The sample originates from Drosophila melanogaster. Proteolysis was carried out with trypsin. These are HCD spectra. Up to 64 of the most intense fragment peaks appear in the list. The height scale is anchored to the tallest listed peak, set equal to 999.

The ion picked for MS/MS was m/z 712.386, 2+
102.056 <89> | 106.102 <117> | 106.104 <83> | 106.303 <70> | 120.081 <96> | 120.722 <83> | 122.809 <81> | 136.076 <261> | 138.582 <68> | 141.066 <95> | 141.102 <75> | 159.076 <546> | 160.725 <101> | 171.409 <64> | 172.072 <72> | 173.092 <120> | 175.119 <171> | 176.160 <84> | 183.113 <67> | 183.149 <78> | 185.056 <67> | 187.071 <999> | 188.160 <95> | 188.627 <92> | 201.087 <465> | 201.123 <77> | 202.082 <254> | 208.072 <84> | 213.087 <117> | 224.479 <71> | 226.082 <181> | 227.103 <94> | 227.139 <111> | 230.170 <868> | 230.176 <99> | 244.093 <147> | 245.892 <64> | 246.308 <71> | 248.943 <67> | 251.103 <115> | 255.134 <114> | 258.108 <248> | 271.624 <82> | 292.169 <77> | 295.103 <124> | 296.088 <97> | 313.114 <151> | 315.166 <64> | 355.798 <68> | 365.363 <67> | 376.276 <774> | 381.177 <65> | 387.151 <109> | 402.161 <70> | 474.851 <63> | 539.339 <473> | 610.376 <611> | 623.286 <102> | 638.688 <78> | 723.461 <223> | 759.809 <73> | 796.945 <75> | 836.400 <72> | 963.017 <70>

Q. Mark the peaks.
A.
- 102.056: immonium E
- 136.076: immonium Y
- 159.076: a2+
- 173.092: internal AE-CO
- 183.113: internal SL-H2O
- 187.071: b2+
- 201.087: internal AE
- 201.123: internal SL
- 202.082: internal NS
- 226.082: internal EN-H2O
- 230.170: intact tag
- 244.093: internal EN
- 258.108: b3+
- 315.166: internal NSL
- 376.276: y1+
- 387.151: b4+
- 402.161: internal AENS
- 539.339: y2+
- 610.376: y3+
- 723.461: y4+

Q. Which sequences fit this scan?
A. DAAENSLIAYK(tmt) (confidence 0.99)